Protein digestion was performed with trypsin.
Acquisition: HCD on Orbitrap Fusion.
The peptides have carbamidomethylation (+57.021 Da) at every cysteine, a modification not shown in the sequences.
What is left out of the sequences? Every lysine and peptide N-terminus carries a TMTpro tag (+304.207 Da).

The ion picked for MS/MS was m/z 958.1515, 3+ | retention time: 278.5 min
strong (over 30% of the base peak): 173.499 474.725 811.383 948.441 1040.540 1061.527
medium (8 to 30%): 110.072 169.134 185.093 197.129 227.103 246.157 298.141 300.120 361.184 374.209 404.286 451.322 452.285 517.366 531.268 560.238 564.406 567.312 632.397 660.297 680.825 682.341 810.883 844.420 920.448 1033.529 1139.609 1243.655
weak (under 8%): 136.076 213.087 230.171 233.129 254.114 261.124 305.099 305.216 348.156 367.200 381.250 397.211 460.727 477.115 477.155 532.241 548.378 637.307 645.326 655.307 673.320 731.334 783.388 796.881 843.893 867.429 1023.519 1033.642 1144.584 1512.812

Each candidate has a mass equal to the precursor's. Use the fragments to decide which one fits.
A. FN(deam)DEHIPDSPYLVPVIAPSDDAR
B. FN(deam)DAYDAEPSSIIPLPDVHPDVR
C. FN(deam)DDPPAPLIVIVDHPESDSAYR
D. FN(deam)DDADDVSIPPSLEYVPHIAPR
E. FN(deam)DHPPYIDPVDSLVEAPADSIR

Which one? A, FN(deam)DEHIPDSPYLVPVIAPSDDAR.

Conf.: secure
Fragment ions: imm. H 110.072, imm. Y 136.076, int VP-CO 169.134, int SP 185.093, int VP 197.129, int PD 213.087, int PY-CO 233.129, y2 246.157, int PY 261.124, int PDS 300.120, intact tag 305.216, int SPY 348.156, y3 361.184, int PYL 374.209, int PVIA 381.250, b1 452.285, b5^2+ 474.725, b6^2+ 531.268, int PDSPY 560.238, b2 567.312, b8^2+ 637.307, y6 660.297, int PDSPYL 673.320, b9^2+ 680.825, b3 682.341, y7 731.334, a4 783.388, b11^2+ 810.883, b4 811.383, y8 844.420, b12^2+ 867.429, a5 920.448, b5 948.441, y10-NH3 1023.519, a6 1033.529, y10 1040.540, b6 1061.527, y11 1139.609, y14 1512.812